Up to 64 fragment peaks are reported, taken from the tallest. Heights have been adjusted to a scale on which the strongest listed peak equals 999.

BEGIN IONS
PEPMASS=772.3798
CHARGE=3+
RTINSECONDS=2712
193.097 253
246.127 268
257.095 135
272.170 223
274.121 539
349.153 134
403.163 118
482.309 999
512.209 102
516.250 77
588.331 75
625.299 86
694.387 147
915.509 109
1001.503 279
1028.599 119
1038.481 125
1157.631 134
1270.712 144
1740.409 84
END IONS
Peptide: (+57.02)-YQYLGENIYIGSYPDPIPR (40%)
Precursor neutral mass: 2314.118 Da
Fragment assignments: {"272.17": "y2+", "482.31": "y4+", "694.39": "y6+", "1001.50": "y9+", "349.15": "b2+", "512.21": "b3+", "625.30": "b4+", "1038.48": "b8+", "193.10": "a1+"}

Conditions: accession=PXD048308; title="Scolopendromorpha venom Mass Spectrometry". Recorded for this sample: organism: Hemiscolopendra marginata; material: whole venom; extract: tryptic digest with spiked E. coli protein standards. Peptides were produced with trypsin as the protease. Data acquired on Q Exactive HF.